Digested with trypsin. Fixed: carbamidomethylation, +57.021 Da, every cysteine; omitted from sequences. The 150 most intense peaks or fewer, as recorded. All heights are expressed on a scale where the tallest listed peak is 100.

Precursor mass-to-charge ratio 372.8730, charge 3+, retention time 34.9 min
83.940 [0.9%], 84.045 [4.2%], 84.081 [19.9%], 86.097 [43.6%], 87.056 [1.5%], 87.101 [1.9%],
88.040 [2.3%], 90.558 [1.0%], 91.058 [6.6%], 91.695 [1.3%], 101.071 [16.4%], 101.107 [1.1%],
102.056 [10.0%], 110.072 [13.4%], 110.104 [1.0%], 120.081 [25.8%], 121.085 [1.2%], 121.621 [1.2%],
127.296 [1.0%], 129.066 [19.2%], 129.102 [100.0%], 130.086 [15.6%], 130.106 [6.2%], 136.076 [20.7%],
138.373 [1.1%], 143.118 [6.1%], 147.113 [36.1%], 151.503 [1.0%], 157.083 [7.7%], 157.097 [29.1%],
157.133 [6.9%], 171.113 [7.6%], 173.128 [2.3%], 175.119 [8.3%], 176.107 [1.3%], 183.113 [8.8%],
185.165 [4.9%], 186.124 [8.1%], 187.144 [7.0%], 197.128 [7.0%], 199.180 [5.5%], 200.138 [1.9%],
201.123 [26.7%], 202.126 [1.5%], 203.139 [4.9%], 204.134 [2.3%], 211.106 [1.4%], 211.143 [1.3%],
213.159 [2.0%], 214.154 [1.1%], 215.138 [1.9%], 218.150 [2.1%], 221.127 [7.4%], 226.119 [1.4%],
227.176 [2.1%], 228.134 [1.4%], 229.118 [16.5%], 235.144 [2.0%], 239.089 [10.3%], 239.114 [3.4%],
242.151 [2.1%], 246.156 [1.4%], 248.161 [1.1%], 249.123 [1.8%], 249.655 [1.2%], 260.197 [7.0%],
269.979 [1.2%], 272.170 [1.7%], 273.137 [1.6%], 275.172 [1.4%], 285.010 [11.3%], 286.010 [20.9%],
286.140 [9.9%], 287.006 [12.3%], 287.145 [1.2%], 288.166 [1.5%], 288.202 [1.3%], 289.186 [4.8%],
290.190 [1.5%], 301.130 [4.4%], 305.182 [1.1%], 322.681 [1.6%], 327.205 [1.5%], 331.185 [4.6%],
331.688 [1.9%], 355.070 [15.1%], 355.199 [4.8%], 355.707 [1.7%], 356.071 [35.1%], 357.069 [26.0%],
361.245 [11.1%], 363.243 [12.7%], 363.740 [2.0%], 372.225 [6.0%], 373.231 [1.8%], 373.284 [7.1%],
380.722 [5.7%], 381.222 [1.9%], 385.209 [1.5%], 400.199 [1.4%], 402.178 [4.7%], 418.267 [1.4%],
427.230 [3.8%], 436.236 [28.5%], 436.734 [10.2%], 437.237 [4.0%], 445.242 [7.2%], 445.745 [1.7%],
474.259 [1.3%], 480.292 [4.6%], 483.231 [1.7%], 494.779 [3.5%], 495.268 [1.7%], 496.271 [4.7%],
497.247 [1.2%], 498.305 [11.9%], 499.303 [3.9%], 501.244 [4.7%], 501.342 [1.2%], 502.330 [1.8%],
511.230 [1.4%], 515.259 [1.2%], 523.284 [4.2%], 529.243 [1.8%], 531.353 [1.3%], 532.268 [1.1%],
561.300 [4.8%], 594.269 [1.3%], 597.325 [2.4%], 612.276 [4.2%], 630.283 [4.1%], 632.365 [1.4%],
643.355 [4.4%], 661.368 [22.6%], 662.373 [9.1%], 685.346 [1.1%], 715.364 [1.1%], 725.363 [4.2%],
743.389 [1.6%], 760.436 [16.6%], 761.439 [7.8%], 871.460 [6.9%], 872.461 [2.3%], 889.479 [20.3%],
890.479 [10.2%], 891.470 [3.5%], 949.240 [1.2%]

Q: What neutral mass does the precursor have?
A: In daltons, 1115.597, from (m/z − 1.00728) × 3.

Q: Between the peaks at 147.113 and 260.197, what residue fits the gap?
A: They sit 113.084 apart, and that matches leucine or isoleucine (L/I) (residue mass 113.084).

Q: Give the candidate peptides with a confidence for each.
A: AGVEVYHTLK - almost certain

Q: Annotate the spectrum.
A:
84.045  Imm-E-H2O
84.081  Imm-K-NH3
86.097  Imm-L/I
87.101  Imm-L/I iso1
101.071  a2
101.107  Imm-K
102.056  Imm-E
110.072  Imm-H
129.066  b2
129.102  y1-H2O
130.086  y1-NH3
130.106  y1-H2O iso1
136.076  Imm-Y
147.113  y1
200.138  a3
228.134  b3
249.655  y4++
260.197  y2
286.140  internal-GVE
287.145  internal-GVE iso1
331.185  y5++
331.688  y5++ iso1
361.245  y3
380.722  y6++
381.222  y6++ iso1
385.209  internal-GVEV
400.199  internal-VYH
402.178  internal-YHT
436.236  y7-H2O++
436.734  y7-H2O++ iso1
437.237  y7-H2O++ iso2
445.242  y7++
445.745  y7++ iso1
480.292  y4-H2O
494.779  y8++
498.305  y4
501.244  internal-VYHT
515.259  internal-YHTL
523.284  y9++
529.243  internal-EVYH
643.355  y5-H2O
661.368  y5
662.373  y5 iso1
760.436  y6
761.439  y6 iso1
871.460  y7-H2O
872.461  y7-H2O iso1
889.479  y7
890.479  y7 iso1

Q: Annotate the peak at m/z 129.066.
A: m/z 129.066 = b2; the first 2 residues (AG), charge 1+.

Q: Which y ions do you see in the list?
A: y1, y2, y3, y4, y5, y6, y7, y8 and y9.

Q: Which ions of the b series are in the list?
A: b2 and b3.